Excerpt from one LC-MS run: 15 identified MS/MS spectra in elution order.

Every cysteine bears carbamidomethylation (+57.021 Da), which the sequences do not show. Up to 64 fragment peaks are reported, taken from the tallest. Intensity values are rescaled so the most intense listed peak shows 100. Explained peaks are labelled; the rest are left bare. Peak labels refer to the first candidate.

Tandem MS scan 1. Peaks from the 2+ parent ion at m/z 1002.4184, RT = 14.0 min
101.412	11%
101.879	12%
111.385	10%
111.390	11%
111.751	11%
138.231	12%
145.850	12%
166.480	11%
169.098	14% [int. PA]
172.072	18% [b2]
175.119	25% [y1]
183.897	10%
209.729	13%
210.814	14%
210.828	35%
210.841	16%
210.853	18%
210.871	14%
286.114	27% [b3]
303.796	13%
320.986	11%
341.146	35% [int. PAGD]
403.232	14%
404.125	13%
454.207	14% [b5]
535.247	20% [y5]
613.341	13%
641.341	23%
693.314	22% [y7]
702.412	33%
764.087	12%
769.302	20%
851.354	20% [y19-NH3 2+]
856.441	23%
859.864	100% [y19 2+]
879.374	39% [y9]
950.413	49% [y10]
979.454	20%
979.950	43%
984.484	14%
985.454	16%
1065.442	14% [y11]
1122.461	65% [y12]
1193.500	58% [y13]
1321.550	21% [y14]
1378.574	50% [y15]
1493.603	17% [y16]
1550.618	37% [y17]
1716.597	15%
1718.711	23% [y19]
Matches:
1. NGNPAGDGQAGDAGEGTSGTDR (confidence 0.99)
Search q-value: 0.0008
Protein match: Protein DD3-3-like (LOC116291290, A0A6P8HH88)

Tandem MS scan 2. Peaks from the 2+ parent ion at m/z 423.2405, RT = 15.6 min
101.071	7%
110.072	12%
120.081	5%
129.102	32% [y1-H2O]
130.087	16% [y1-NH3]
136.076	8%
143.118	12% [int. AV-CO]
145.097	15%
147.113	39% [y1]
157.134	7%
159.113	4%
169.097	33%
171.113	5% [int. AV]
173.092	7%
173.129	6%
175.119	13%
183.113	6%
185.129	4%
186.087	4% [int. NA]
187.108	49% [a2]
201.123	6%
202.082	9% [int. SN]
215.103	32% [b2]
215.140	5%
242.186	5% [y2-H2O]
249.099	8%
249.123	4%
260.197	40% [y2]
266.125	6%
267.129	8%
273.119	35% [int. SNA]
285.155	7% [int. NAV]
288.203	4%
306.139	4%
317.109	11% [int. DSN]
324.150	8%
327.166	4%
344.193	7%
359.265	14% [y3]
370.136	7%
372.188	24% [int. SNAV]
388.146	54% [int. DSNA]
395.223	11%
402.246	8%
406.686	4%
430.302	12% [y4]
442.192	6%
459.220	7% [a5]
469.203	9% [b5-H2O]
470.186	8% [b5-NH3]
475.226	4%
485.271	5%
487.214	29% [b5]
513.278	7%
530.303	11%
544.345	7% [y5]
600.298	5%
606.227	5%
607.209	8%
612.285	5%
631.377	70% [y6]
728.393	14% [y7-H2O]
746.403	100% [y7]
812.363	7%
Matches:
1. VDSNAVIK (confidence 0.99)
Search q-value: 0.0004
Protein match: Dolichyl-diphosphooligosaccharide--protein glycosyltransferase subunit 2 (LOC116290094, A0A6P8HJS3)

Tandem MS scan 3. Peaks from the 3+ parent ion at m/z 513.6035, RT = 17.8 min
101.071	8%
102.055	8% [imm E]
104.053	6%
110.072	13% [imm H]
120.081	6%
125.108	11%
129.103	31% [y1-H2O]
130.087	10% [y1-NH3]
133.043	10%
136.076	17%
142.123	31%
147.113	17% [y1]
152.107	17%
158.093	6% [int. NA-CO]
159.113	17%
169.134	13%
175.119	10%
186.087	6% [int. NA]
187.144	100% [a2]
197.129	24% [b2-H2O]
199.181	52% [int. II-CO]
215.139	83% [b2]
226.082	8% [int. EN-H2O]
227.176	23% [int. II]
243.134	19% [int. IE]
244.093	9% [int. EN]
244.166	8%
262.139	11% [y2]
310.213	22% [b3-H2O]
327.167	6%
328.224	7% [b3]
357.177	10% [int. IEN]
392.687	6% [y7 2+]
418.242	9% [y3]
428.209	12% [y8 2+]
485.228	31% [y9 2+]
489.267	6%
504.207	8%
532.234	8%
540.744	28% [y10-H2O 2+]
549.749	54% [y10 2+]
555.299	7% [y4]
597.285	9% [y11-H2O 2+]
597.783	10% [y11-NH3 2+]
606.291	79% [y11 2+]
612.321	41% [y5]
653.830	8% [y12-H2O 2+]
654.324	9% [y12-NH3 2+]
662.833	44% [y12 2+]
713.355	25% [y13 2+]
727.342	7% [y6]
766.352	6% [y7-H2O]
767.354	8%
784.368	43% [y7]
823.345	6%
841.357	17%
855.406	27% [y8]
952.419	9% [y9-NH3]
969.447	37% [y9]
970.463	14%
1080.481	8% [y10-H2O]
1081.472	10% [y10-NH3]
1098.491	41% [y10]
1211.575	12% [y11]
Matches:
1. LTIIENAGDGHRDK (confidence 0.99)
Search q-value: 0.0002
Protein match: Major antigen-like (LOC116302485, A0A6P8ILG1)

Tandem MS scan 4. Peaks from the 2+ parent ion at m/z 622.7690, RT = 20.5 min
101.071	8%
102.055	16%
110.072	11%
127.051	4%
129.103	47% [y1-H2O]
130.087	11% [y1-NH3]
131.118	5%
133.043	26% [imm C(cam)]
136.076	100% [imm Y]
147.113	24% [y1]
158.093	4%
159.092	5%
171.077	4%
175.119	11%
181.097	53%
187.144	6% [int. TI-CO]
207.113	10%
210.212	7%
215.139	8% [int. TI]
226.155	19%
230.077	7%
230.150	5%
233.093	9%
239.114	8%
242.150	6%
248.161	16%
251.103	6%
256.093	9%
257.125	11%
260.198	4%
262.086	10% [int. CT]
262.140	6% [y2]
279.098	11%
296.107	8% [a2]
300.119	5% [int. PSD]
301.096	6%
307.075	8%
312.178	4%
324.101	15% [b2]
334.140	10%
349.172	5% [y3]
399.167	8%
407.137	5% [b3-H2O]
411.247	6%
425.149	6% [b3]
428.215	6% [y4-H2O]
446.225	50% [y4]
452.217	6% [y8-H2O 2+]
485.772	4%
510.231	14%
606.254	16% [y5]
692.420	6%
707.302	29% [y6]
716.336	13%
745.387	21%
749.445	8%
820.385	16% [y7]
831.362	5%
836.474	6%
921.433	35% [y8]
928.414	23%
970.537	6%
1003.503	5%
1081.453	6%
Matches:
1. YCTITCPSDK (confidence 0.99)
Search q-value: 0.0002
Protein match: Sushi, von Willebrand factor type A, EGF and pentraxin domain-containing protein 1-like (LOC116304347, A0A6P8IUS3)

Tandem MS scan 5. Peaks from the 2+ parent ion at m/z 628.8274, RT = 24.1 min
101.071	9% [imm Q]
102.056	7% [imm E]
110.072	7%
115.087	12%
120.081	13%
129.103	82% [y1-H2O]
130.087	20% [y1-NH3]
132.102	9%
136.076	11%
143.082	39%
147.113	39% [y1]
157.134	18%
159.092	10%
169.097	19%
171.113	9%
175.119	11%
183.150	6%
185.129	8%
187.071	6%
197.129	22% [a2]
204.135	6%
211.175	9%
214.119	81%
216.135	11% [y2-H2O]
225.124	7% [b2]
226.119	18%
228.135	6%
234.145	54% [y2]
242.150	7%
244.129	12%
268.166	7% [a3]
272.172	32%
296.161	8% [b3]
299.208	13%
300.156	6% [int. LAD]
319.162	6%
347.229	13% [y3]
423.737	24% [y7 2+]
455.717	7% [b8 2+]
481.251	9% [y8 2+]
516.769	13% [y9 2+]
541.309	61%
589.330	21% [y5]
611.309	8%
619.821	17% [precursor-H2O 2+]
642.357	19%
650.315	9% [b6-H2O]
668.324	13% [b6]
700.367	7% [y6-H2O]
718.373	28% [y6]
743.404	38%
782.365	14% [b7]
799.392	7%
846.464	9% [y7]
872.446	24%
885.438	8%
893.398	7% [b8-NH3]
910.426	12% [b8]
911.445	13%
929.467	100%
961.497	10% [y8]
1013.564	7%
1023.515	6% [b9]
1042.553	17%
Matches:
1. (pyro)-QLADKENQLSK (confidence 0.99)
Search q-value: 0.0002
Protein match: Lamin-A-like isoform X2 (LOC116306100, A0A6P8IXY5)

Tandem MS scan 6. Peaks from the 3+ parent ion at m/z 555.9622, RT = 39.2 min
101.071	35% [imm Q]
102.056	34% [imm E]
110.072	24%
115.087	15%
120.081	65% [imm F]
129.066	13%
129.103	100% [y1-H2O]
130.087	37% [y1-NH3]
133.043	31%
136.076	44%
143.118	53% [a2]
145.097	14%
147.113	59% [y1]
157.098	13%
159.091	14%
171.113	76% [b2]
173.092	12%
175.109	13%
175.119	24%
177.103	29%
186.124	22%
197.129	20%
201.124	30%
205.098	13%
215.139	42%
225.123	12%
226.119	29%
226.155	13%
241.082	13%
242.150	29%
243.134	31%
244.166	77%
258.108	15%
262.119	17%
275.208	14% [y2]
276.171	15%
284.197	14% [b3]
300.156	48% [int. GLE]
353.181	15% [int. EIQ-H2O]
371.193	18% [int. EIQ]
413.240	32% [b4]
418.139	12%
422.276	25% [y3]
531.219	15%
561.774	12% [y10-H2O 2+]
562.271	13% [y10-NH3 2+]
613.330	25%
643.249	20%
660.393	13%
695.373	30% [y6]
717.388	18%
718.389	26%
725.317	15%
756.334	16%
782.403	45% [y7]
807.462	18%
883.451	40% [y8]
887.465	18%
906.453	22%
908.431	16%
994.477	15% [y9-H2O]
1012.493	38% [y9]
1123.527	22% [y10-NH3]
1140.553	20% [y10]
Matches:
1. LGLEIQETSGTDFKK (confidence 0.99)
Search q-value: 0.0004
Protein match: Serine hydroxymethyltransferase (LOC116294984, A0A6P8HQA2)

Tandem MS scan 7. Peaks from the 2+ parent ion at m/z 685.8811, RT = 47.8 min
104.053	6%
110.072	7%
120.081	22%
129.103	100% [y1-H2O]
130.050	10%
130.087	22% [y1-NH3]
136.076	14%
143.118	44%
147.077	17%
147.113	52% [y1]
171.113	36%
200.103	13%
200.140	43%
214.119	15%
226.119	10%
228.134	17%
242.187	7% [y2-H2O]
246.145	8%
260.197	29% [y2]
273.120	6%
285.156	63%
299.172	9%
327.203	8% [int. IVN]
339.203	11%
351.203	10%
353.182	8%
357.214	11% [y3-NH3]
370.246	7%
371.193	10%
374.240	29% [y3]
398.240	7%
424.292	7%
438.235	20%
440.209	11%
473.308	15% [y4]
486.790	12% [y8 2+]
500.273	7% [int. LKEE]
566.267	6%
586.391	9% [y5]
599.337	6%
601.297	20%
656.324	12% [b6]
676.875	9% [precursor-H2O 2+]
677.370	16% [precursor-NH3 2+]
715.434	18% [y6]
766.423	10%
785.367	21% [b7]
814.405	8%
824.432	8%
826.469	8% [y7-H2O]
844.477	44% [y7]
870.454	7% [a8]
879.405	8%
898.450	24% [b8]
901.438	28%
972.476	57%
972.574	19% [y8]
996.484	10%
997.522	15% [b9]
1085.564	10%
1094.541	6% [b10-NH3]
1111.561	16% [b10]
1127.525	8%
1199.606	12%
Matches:
1. (pyro)-QSSLKEEIVNLK (confidence 0.99)
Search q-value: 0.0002
Protein match: Rootletin-like isoform X1 (LOC116290534, A0A6P8HCS5)

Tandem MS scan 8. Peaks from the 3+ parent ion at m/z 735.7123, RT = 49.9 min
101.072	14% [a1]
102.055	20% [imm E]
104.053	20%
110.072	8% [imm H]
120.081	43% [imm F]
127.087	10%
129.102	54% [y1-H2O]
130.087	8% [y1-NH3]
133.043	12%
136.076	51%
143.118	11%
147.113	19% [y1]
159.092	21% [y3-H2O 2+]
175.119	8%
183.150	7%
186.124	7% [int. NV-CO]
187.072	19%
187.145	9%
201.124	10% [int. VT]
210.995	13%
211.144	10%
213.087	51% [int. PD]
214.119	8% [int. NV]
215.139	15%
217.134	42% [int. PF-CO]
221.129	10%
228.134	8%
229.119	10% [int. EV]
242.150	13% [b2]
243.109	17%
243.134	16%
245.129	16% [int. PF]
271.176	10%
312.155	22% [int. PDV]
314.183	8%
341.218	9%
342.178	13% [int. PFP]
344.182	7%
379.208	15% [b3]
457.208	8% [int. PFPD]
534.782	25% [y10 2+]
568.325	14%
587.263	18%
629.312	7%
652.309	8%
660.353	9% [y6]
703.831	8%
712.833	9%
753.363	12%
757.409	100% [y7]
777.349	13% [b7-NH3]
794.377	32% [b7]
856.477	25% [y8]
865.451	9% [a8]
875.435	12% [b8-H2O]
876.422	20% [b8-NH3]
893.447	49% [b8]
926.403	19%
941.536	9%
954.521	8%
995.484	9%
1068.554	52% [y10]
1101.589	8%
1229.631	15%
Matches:
1. QLHATENVPFPDVPPEVTSK (confidence 0.90)
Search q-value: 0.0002
Protein match: Uncharacterized protein LOC116306318 (LOC116306318, A0A6P8IYG6)

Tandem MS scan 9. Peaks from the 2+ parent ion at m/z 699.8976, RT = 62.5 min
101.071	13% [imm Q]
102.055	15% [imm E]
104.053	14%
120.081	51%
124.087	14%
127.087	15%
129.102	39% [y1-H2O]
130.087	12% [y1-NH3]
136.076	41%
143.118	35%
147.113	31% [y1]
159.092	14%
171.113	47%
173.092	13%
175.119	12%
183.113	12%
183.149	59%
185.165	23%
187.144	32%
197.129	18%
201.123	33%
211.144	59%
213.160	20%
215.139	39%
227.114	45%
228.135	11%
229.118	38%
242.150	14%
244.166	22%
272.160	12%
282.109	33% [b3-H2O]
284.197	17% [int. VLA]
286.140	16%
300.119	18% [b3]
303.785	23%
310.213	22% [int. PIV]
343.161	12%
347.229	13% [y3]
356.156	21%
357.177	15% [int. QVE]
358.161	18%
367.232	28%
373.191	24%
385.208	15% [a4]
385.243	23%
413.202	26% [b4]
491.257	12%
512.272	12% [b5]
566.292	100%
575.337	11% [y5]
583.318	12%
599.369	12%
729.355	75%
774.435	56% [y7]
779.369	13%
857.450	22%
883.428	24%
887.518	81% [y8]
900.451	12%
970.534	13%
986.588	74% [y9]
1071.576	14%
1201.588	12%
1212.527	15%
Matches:
1. DSPIVLAQVESLK (confidence 0.99)
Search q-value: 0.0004
Protein match: Dynactin subunit 1-like (LOC116302248, A0A6P8IKZ8)

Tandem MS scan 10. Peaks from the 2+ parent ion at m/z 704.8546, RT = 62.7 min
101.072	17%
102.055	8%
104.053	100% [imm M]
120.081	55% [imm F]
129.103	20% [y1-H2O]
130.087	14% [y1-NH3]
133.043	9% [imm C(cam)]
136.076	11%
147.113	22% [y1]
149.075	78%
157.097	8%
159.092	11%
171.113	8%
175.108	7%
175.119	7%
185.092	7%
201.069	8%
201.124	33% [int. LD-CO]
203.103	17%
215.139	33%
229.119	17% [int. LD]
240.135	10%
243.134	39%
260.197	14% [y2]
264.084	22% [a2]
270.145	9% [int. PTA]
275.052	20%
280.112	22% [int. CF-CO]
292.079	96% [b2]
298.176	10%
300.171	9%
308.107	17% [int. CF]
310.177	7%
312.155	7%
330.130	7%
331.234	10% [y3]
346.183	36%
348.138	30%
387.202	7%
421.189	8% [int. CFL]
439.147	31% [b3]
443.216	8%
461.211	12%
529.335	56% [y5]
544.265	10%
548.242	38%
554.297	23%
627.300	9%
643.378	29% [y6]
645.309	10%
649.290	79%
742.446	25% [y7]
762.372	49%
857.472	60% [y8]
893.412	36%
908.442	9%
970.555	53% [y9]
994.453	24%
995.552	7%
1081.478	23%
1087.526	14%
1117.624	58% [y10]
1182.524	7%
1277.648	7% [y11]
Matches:
1. MCFLDVNPTALK (confidence 0.99)
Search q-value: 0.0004
Protein match: MAGUK p55 subfamily member 6-like isoform X1 (LOC116295784, A0A6P8HW41)

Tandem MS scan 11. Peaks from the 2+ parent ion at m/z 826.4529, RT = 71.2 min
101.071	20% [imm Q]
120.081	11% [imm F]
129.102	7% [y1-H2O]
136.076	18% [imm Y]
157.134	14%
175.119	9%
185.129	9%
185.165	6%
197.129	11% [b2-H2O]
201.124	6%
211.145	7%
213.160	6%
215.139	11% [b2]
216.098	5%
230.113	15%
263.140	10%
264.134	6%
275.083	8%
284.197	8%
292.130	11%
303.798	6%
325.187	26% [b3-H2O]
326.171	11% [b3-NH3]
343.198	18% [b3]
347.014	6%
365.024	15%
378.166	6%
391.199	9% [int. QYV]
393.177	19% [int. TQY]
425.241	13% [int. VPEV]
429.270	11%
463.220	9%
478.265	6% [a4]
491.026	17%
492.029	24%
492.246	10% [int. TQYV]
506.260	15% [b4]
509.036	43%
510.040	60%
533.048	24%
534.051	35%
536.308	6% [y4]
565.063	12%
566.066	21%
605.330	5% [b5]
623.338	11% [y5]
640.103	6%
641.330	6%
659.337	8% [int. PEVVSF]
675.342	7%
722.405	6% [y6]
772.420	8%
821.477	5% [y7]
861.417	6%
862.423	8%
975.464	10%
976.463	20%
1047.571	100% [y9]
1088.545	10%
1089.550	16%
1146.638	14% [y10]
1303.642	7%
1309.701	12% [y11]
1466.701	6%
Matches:
1. ITQYVPEVVSFIEK (confidence 0.99)
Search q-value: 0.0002
Protein match: Cysteine--tRNA ligase, cytoplasmic (LOC116294167, A0A6P8HY84)
Probably co-isolated: AIYDVINWTNVADR [z=2] - y1 175.119, b2 185.129, b4 463.220, y6 675.342, y7 861.417, y8 975.464, y9 1088.545

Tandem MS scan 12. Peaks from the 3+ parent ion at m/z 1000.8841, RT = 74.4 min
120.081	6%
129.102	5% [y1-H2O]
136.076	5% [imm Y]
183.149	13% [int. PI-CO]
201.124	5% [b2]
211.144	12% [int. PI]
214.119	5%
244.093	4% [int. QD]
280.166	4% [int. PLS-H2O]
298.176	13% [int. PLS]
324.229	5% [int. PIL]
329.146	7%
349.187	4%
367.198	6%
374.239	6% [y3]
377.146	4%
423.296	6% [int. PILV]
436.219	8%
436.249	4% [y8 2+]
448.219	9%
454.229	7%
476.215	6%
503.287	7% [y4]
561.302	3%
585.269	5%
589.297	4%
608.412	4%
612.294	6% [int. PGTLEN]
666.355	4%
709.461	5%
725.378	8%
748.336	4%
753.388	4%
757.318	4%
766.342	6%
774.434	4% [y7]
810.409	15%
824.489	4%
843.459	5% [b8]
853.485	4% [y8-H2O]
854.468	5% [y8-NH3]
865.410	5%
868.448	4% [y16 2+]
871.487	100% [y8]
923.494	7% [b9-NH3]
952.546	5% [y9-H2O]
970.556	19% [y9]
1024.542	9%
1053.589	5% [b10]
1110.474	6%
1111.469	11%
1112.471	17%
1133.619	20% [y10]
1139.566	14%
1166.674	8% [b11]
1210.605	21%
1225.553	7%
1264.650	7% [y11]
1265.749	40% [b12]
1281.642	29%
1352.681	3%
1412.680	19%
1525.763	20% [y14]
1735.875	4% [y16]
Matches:
1. LSLQDTGKPILVPLSSSMYVPGTLENIK (confidence 0.90)
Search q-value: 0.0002
Protein match: Prefoldin subunit 5-like isoform X1 (LOC116289090, A0A6P8HGW3)

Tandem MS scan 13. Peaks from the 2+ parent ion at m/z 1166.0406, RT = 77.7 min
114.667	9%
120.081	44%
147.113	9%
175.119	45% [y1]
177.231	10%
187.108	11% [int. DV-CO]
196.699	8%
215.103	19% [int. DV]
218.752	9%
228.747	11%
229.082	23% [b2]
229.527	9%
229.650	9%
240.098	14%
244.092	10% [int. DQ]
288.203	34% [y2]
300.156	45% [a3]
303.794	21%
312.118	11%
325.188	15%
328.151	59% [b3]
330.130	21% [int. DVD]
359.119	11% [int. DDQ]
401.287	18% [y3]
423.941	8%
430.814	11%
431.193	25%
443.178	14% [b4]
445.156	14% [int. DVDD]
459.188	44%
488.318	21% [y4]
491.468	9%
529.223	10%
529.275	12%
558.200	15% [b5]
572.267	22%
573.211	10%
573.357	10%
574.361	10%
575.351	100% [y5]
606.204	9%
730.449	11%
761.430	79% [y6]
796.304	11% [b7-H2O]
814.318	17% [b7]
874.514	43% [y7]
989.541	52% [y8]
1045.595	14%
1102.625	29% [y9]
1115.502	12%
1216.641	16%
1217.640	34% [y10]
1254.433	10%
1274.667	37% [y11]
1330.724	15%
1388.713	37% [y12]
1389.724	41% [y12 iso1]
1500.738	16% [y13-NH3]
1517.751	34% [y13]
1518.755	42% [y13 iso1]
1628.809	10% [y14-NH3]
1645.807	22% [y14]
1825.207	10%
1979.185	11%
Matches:
1. (ac)-ADVDDQQENGDLDLWSSILR (confidence 0.99)
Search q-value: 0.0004
Protein match: Dynein light intermediate chain (LOC116299666, A0A6P8I6Q0)

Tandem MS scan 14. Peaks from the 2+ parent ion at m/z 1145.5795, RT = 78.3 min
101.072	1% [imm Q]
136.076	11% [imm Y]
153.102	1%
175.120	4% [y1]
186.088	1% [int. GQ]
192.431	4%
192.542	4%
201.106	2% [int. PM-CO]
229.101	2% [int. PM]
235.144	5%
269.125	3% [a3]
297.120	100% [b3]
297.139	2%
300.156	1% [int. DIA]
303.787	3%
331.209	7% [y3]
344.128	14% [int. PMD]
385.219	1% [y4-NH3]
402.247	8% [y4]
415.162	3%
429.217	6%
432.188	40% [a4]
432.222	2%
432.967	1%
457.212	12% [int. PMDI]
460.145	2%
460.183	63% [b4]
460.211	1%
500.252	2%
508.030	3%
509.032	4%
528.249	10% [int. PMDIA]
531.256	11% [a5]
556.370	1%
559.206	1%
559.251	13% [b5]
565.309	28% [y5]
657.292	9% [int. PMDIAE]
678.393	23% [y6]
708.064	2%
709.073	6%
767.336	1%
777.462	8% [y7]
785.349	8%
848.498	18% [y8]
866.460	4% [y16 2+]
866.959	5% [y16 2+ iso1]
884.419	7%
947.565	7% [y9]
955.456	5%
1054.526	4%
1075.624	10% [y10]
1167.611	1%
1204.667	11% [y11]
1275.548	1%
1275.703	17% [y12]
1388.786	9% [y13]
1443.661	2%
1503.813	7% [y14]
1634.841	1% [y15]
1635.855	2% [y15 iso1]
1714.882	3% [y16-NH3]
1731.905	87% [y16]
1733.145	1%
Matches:
1. (pyro)-QGQYVPMDIAEQVAVIYAGVR (confidence 0.99)
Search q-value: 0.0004
Protein match: ATP synthase subunit alpha (LOC116299282, A0A6P8ICY6)

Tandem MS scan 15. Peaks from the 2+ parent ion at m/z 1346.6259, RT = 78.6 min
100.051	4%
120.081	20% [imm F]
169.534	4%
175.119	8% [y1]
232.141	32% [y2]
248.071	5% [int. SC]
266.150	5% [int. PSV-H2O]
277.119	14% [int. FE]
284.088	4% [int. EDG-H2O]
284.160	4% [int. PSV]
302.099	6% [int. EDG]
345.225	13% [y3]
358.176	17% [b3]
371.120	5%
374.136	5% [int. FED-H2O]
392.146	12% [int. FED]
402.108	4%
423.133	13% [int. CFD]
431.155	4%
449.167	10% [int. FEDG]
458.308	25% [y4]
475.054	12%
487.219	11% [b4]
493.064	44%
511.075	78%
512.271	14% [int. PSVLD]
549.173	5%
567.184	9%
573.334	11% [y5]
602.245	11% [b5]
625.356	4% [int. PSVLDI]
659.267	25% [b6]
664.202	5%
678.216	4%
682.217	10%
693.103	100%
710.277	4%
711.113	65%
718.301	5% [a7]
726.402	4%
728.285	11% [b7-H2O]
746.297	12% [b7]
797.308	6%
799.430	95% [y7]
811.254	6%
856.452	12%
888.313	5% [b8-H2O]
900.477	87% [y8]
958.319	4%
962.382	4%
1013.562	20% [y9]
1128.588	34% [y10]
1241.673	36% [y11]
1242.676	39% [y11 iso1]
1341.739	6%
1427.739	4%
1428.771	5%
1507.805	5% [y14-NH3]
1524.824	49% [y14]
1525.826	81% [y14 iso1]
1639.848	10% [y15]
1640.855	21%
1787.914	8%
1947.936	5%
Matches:
1. (pyro)-QVFEDGSCFDPSVLDITPEDLLGR (confidence 0.99)
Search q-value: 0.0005
Protein match: 60S acidic ribosomal protein P0 (LOC116299765, A0A6P8IEL0)

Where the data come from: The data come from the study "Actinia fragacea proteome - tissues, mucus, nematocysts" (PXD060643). The sample was obtained from Actinia fragacea. Sample details: extract: SDT buffer protein extract, trypsin digest. The protease used was trypsin. MS2 spectra: HCD, acquired on Q Exactive HF.